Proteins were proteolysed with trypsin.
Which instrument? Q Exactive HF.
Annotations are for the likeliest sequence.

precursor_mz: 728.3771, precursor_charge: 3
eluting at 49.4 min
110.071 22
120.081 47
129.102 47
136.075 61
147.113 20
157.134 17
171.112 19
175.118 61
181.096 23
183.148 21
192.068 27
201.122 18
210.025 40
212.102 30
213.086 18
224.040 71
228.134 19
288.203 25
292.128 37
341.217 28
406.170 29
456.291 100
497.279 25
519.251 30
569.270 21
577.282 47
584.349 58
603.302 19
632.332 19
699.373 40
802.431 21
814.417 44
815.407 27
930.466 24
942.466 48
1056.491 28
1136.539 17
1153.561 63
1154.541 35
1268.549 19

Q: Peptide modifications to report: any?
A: Nope.

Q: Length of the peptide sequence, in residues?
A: 19 residues.

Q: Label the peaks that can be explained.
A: 175.118 [y1 +R], 288.203 [y2 +L], 456.291 [y4 +PA], 584.349 [y5 +Q], 699.373 [y6 +D], 814.417 [y7 +D], 942.466 [y8 +Q], 1056.491 [y9 +N], 1153.561 [y10 +P], 577.282 [y10++], 292.128 [b2 +YQ], 406.170 [b3 +N], 519.251 [b4 +L], 632.332 [b5 +L], 802.431 [b7 +VA], 1136.539 [y10-NH3], 171.112 [internal VA], 212.102 [internal PN], 213.086 [internal DP], 228.134 [internal NL], 341.217 [internal NLL], 136.075 [imm Y]

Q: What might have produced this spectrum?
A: YQNLLVAIDPNQDDQPALR
How sure: 90%
Alternative assignments: YQNILVAIDPNQDDQPALR - 10%
The I/L forms fit the peaks equally well.

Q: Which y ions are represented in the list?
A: y1, y2, y4, y5, y6, y7, y8, y9 and y10.

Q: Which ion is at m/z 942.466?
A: The peak at m/z 942.466 comes from y8, that is, the last 8 residues (QDDQPALR), charge 1+.